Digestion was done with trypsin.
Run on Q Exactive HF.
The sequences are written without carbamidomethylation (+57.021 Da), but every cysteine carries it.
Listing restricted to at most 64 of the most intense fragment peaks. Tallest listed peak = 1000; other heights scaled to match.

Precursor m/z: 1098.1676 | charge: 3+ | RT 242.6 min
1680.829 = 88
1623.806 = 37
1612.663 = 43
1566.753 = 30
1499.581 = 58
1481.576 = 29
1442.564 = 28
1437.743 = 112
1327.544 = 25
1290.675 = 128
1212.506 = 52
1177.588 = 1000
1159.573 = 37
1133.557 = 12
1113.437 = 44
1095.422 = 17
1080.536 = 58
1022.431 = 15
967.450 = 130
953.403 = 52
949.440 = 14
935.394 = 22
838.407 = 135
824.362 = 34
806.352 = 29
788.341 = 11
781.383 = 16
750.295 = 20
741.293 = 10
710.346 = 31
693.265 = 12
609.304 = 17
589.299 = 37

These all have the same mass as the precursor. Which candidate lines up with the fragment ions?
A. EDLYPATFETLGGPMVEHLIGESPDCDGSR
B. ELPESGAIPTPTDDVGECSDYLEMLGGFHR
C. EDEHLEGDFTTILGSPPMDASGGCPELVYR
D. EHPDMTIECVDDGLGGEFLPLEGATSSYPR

(D)

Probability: 99%
Fragment matches: 1177.588 y11, 838.407 y8, 967.450 y9, 1290.675 y12, 1437.743 y13, 1680.829 y16, 1499.581 b13, 1080.536 y10, 953.403 b8, 1212.506 b10, 1113.437 b9, 1612.663 b14, 589.299 y11(2+), 1159.573 y11-H2O, 1623.806 y15, 824.362 b7, 710.346 y6, 1481.576 b13-H2O, 806.352 b7-H2O, 1442.564 b12, 1327.544 b11, 935.394 b8-H2O, 750.295 b13(2+), 609.304 y5, 1095.422 b9-H2O, 781.383 y7, 949.440 y9-H2O, 693.265 b6-H2O, 741.293 b13-H2O(2+)